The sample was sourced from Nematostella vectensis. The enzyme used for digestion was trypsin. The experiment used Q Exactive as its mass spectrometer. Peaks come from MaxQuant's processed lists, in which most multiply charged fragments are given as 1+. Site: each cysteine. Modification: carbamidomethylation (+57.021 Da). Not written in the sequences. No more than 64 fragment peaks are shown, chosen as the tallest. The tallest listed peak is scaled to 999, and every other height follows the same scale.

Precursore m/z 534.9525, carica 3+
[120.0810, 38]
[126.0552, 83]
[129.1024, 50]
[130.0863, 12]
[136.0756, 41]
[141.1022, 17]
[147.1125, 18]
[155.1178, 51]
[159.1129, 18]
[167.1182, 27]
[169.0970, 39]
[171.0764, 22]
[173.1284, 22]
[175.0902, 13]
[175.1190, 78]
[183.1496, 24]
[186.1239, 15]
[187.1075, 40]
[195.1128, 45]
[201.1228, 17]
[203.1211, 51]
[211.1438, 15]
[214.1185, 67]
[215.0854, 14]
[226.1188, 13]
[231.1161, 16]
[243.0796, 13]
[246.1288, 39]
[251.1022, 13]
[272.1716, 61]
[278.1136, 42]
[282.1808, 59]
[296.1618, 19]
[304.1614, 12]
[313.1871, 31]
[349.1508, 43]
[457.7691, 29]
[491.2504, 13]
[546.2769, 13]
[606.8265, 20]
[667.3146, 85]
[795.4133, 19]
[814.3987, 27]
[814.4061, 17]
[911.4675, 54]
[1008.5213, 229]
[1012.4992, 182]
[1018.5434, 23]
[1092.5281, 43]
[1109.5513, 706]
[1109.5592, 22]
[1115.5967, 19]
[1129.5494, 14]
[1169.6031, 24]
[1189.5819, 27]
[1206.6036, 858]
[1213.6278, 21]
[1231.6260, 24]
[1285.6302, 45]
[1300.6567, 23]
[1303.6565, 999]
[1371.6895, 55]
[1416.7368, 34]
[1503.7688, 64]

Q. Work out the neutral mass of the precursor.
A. It is 1601.836 Da, since (m/z − 1.00728) × 3 gives that value.

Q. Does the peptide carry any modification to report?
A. No, none to report.

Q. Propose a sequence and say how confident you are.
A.
* VSLPPPPTPPECRR (99%)

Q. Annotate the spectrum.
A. 159.1129 a2 | 167.1182 PP-CO internal | 169.0970 b2-H2O | 173.1284 SL-CO internal | 175.1190 y1 | 183.1496 LP-CO internal | 187.1075 b2 | 195.1128 PP internal | 201.1228 SL internal | 211.1438 LP internal | 246.1288 y3 2+ | 282.1808 b3-H2O | 296.1618 PPT internal | 491.2504 y3 | 546.2769 y9-H2O 2+ | 814.3987 y6 | 1012.4992 y8 | 1092.5281 y9-NH3 | 1109.5513 y9 | 1189.5819 y10-NH3 | 1206.6036 y10 | 1303.6565 y11 | 1416.7368 y12 | 1503.7688 y13

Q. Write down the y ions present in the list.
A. y1, y3, y6, y8, y9, y10, y11, y12 and y13.

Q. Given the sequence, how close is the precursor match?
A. m/z calculated: 534.9522. Resulting error: +0.5 ppm.

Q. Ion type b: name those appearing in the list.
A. b2.

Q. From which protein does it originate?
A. UMOD/GP2/OIT3-like D8C domain-containing protein (NEMVEDRAFT_v1g239786, A7RPI5), residues 559 to 572.